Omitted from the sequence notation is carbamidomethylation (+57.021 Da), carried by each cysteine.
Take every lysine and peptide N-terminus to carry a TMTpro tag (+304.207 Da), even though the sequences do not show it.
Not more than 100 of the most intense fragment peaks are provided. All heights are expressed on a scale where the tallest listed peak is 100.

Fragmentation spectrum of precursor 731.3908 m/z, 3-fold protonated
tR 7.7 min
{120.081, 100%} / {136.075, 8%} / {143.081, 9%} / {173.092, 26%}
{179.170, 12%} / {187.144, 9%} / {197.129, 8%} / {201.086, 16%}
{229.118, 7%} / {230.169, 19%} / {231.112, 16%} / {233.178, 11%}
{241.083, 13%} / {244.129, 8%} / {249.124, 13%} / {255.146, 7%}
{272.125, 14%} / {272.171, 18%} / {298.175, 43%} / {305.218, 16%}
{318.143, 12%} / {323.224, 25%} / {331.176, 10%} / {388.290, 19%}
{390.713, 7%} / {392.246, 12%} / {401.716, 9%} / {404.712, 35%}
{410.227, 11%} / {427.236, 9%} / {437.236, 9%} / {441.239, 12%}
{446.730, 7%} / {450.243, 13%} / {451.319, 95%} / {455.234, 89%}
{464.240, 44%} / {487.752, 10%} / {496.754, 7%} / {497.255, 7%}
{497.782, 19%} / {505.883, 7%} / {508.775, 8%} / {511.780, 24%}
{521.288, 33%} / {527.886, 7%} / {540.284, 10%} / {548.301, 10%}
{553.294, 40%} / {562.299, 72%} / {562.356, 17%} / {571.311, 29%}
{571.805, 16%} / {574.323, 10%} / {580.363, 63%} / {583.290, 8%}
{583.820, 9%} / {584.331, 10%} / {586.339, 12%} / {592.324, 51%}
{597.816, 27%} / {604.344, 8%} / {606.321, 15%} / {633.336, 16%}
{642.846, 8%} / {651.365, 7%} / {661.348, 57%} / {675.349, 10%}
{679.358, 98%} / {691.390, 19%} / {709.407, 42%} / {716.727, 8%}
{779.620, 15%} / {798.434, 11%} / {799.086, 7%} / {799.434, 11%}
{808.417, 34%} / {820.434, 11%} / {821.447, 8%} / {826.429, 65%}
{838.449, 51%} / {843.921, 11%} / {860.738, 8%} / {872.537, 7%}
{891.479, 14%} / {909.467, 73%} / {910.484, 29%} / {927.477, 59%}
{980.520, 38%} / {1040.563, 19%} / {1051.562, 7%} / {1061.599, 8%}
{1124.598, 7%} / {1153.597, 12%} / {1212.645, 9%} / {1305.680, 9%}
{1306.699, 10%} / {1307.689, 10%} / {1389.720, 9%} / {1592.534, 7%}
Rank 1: SEASFTLTAAAEEEK, probability 0.99
PTMs: only the fixed ones; Calculated mass: 2191.1505 Da; Precursor mass error: +0.0 ppm; Explained intensity: 49%; Cleavages seen: 13 of 14; From protein: A-kinase anchor protein 12 (AKAP12, Q02952); Location: 1415-1429; Species: Homo sapiens; Neutral mass: 2191.151 Da
Ions assigned: {"120.08": "imm(F)", "679.36": "b4", "451.32": "y1", "826.43": "b5", "580.36": "y2", "927.48": "b6", "661.35": "b4-H2O", "592.32": "b3", "838.45": "y4", "709.41": "y3", "980.52": "y6", "808.42": "b5-H2O", "521.29": "b2", "173.09": "internal TA", "1040.56": "b7", "691.39": "y3-H2O", "562.36": "y2-H2O", "201.09": "internal EA", "231.11": "internal FT-H2O", "891.48": "y5-H2O", "272.13": "internal AAE", "249.12": "internal FT", "392.25": "b1", "799.43": "a5 iso1", "820.43": "y4-H2O", "798.43": "a5", "574.32": "b3-H2O", "675.35": "y10-NH3^2", "143.08": "internal AA", "1212.65": "b9", "244.13": "internal TAA", "651.37": "a4", "1051.56": "y7", "446.73": "y5-NH3^2"}

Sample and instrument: The material is from Homo sapiens. The sample: run type: fraction series; material: spinal cord tissue; extract: high-pH reversed-phase peptide fraction; fraction: 60. The digest was prepared with trypsin. Instrument: Orbitrap Astral, HCD.